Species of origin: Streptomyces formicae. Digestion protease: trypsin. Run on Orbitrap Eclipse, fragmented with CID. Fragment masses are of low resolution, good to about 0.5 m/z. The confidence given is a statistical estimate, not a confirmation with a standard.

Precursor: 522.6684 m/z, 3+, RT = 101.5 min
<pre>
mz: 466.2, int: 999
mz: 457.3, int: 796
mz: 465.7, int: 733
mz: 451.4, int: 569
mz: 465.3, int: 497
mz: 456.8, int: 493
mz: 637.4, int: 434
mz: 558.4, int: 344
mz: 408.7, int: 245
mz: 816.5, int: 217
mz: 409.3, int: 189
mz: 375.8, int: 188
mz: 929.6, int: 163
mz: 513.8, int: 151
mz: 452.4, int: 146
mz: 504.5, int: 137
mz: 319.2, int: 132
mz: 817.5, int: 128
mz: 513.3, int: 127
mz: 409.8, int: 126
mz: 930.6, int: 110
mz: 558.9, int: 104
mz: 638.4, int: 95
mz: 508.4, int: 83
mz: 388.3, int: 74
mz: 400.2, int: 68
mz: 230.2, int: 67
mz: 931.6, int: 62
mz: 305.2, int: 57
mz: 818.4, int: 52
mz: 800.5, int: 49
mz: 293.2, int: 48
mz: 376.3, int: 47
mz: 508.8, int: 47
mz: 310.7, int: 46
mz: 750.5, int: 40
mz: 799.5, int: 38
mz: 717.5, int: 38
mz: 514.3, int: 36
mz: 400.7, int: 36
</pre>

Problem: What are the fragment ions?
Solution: 451.4 y1, 637.4 y2, 319.2 y2++, 750.5 y3, 375.8 y3++, 717.5 b4, 816.5 b5, 408.7 b5++, 929.6 b6, 465.7 b6++, 558.4 b7++, 452.4 y1 13C, 638.4 y2 13C, 817.5 b5 13C, 930.6 b6 13C

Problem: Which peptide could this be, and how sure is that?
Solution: (tmtpro)-LADLVLWK(tmtpro)
Certainty: good, 95%
Competing matches: none found